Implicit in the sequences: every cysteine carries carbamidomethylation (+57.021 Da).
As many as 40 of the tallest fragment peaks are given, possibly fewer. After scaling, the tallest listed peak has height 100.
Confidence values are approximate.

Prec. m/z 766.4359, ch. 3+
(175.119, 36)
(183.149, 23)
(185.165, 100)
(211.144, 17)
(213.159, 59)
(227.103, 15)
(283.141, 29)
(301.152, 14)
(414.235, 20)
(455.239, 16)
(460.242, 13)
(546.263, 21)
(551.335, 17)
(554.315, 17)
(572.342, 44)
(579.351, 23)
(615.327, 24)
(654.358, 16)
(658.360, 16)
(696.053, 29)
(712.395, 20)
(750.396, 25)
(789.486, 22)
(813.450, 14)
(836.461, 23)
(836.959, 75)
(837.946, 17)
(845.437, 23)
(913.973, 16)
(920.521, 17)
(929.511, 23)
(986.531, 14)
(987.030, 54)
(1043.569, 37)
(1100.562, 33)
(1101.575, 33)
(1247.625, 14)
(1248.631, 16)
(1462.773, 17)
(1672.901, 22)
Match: LVINGKPITIFQ(deam)ERDPTNIK (prob. 80%)
Observed mass: 2296.286 Da
Identified fragments: 185.165 a2+, 836.959 y14++, 213.159 b2+, 572.342 y5+, 1101.575 y9+, 929.511 y16++, 1672.901 y14+, 920.521 y16-H2O++, 1462.773 y12+, 1248.631 y10+, 986.531 y17++

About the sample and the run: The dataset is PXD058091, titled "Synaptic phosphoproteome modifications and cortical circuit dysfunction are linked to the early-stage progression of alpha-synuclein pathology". The sample comes from Mus musculus. Experimental condition: strain: C57; material: sensorimotor cortex homogenate; treatment: alpha-synuclein preformed fibrils; time: 3 months post-injection; extract: phosphopeptide enrichment (PolyMAC). The proteins had been digested by trypsin. How were the spectra acquired? On Orbitrap Fusion Lumos, using HCD.